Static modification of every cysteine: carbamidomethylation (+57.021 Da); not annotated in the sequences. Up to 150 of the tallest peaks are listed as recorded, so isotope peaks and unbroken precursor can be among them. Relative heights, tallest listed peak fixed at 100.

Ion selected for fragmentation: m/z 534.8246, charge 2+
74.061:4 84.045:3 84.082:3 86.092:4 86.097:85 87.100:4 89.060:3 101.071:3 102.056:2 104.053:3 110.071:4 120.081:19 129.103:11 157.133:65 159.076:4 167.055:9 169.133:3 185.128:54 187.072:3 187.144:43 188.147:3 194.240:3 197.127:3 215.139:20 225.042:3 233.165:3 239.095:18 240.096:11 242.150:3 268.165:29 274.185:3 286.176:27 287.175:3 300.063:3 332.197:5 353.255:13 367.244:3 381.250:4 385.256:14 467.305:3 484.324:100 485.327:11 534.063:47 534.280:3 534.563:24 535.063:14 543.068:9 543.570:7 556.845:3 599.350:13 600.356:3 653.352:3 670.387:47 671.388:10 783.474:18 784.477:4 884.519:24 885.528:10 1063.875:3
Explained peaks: 74.061 = Imm-T | 86.097 = Imm-L/I | 87.100 = Imm-L/I isotope | 157.133 = a2 | 159.076 = internal AD-CO | 185.128 = b2 | 187.072 = internal AD | 187.144 = internal LT-CO | 188.147 = internal LT-CO isotope | 197.127 = internal LT-H2O | 215.139 = internal LT | 268.165 = b3-H2O | 274.185 = y2 | 286.176 = b3 | 367.244 = internal PIR | 381.250 = b4-H2O | 484.324 = y4 | 485.327 = y4 isotope | 599.350 = y5 | 600.356 = y5 isotope | 670.387 = y6 | 671.388 = y6 isotope | 783.474 = y7 | 784.477 = y7 isotope | 884.519 = y8 | 885.528 = y8 isotope
Proposed peptide: ALTLADPIRV (99%)
Mods: none | Elemental formula: C48H85N13O14 | Monoisotopic mass: 1067.6339 Da | Precursor error: +0.7 ppm | Bond coverage: 6 of 9 | Taxon: Caulobacter vibrioides | Neutral mass: 1067.635 Da | Residues the ladder does not order: A1-L2, P7-I8, R9-V10

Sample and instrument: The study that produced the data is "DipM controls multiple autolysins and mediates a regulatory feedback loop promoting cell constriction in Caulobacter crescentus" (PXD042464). In terms of species, the sample is from Caulobacter vibrioides. The study maps protein interaction partners of the cell-division regulator DipM and its autolysin targets in Caulobacter crescentus by crosslinking co-immunoprecipitation and mass spectrometry. These runs belong to the SdpA-FLAG bait experiment, in which the FLAG-tagged lytic transglycosylase SdpA is compared with an untagged SdpA control strain. Proteolytic enzyme: trypsin. Which instrument and fragmentation? Q Exactive Plus and HCD.